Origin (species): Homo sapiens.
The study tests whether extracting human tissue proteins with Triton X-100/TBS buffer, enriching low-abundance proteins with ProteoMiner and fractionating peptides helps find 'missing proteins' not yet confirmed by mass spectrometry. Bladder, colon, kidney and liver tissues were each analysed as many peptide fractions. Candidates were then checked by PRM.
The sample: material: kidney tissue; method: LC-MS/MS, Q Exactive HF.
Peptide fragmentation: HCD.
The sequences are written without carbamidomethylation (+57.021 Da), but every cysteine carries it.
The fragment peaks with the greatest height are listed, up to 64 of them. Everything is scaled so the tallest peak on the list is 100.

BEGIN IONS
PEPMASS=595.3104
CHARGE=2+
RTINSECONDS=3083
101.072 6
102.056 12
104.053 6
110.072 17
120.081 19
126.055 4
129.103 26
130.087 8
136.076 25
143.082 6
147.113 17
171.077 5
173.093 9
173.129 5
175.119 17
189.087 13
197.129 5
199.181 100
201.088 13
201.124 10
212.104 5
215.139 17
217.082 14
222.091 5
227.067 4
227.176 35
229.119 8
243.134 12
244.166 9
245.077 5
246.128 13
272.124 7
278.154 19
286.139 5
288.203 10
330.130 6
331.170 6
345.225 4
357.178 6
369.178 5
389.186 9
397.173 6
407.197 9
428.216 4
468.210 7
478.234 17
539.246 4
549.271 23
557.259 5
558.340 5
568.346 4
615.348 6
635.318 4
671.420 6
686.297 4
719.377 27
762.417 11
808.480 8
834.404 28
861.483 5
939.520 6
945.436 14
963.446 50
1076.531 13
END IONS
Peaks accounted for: E immonium 102.06 | M immonium 104.05 | y1-H2O 129.10 | y1-NH3 130.09 | AA internal 143.08 | y1 147.11 | AE-CO internal 173.09 | a2 199.18 | AE internal 201.09 | LE-CO internal 215.14 | EN(deam)-CO internal 217.08 | EN(deam)-H2O internal 227.07 | b2 227.18 | LE internal 243.13 | EN(deam) internal 245.08 | AAE internal 272.12 | y2 278.15 | N(deam)GL internal 286.14 | N(deam)GLA internal 357.18 | y3-H2O 389.19 | y3 407.20 | y4 478.23 | y5 549.27 | y7 719.38 | y8 834.40 | y9-H2O 945.44 | y9 963.45 | y10 1076.53
Candidate sequences:
1. LLEN(deam)GLAAEMK (0.99)
Calculated mass: 1188.6060 Da; Precursor mass error: +0.2 ppm; Matched intensity: 65%; Backbone bonds with an ion: 9 of 10; From protein: Barttin (BSND, Q8WZ55); Position in protein: 80-90; Taxon: Homo sapiens; Order not fixed by the main ion series: G5-L6